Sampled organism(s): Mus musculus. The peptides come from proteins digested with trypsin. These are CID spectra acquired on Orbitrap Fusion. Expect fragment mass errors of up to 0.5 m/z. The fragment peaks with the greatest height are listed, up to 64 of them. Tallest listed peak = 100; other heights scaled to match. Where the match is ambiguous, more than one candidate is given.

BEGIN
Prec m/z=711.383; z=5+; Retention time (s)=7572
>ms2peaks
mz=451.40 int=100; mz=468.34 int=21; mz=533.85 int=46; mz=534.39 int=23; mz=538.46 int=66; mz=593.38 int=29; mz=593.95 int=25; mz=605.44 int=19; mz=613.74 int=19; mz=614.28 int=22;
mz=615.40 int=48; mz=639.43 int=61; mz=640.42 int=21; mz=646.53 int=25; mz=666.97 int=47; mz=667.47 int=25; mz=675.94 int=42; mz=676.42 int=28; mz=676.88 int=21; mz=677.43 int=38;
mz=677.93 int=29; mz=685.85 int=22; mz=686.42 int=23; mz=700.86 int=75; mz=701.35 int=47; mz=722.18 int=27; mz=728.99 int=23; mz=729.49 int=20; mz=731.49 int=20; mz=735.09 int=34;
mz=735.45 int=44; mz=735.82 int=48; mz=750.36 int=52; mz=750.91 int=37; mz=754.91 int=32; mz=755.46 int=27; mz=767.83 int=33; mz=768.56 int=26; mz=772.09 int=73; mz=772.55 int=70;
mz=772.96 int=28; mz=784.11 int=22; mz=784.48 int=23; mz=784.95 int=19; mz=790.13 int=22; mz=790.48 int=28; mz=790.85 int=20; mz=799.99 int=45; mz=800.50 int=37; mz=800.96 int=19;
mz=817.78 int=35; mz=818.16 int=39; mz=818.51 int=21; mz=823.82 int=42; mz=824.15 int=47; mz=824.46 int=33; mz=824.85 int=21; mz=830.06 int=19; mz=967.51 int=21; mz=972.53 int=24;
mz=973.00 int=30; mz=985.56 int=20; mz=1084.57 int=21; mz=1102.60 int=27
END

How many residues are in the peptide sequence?
Length: 24 residues.

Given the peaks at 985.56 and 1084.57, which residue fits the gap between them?
Taking the difference yields 99.01, in agreement with valine (V), residue mass 99.07.

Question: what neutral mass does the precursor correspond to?
3551.879 Da [(m/z − 1.00728) × 5].

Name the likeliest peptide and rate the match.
{"(+304.21)-YFPDGTVTWQVDGK(+304.21)PLTTGIETSK(+304.21)": "99%"}

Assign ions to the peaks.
{"y1": 451.40, "b1": 468.34, "y2": 538.46, "y12(3+)": 614.28, "b2": 615.40, "y3": 639.43, "y3 M+1": 640.42, "y4": 768.56, "y16(3+)": 790.48, "y17(3+)": 824.15, "b6-H2O": 967.51, "b6": 985.56, "b7": 1084.57}

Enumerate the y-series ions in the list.
y1, y2, y3, y4, y12, y16 and y17.

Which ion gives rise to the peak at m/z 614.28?
Identity of m/z 614.28: y12(3+) - the last 12 residues (GKPLTTGIETSK), charge 3+.